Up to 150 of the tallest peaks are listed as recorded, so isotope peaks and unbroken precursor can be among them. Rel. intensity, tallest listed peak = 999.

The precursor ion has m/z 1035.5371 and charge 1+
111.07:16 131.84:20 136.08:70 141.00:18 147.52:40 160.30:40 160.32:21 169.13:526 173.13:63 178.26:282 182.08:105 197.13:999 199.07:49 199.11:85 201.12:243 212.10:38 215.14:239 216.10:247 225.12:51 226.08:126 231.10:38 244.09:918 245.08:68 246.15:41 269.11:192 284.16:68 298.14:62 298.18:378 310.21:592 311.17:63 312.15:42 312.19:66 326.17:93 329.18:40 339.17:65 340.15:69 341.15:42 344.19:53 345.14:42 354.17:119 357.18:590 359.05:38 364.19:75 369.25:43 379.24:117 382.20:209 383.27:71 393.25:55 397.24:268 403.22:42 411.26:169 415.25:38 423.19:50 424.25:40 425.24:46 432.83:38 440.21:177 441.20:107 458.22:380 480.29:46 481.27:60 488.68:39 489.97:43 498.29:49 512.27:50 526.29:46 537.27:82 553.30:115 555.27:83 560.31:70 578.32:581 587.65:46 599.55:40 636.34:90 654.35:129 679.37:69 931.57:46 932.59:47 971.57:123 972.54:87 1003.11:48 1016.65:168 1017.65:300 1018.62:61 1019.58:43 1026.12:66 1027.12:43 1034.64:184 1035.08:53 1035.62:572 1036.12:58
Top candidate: NEITPVLSY (confident)
Matched intensity: 44%
Backbone bonds with an ion: 7 of 8
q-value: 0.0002
From protein: Reduced folate transporter (SLC19A1, P41440)
Protein's organism: Homo sapiens
Measured neutral mass: 1034.530 Da
What each peak is:
244.09: b2+
310.21: int. PVL
357.18: b3+
578.32: y5+
458.22: b4+
298.18: int. TPV
397.24: int. PVLS
216.10: a2+
382.20: y3+
269.11: y2+
440.21: b4-H2O+
654.35: b6+
441.20: b4-NH3+
182.08: y1+
636.34: b6-H2O+
555.27: b5+
537.27: b5-H2O+
364.19: y3-H2O+
560.31: y5-H2O+
136.08: immonium Y
679.37: y6+
312.19: int. ITP
329.18: a3+

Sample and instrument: Sample source (organism): Homo sapiens. Sample details: clinical group: acute myeloid leukemia; extract: HLA-bound peptides (immunoprecipitation). The samples were not digested with a protease. Fragmentation type: HCD.